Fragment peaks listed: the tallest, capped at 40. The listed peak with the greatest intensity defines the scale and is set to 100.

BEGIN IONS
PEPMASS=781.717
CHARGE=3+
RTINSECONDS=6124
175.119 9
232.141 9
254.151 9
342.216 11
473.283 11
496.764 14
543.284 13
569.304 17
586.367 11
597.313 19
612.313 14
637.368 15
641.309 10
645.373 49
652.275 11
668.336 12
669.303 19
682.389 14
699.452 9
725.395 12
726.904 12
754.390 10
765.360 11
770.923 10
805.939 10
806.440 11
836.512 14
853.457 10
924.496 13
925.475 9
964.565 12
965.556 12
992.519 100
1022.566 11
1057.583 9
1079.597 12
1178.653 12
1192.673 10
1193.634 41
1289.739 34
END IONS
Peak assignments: 175.119 (y1), 232.141 (y2), 473.283 (y4), 586.367 (y5), 645.373 (y11++), 699.452 (y6), 726.904 (y12++), 805.939 (y14++), 806.440 (y14++ iso1), 836.512 (y7), 964.565 (y8), 1079.597 (y9), 1192.673 (y10), 1289.739 (y11)
Call: DDMEELASYPLDQHLIQLGR
Estimated confidence: 99%
Modified residues: none; Chemical formula: C101H159N27O35S; Bond coverage: 12 of 19; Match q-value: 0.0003; Neutral mass: 2342.129 Da; Order taken from the database: D1-L6, A7-S8, Q17-L18

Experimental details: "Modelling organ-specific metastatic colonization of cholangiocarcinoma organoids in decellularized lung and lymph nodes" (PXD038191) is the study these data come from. This sample is of Homo sapiens origin. Conditions of this sample: material: decellularized lung tissue. Proteins were digested with trypsin. Mass spectrometer Orbitrap Fusion Lumos, fragmentation HCD.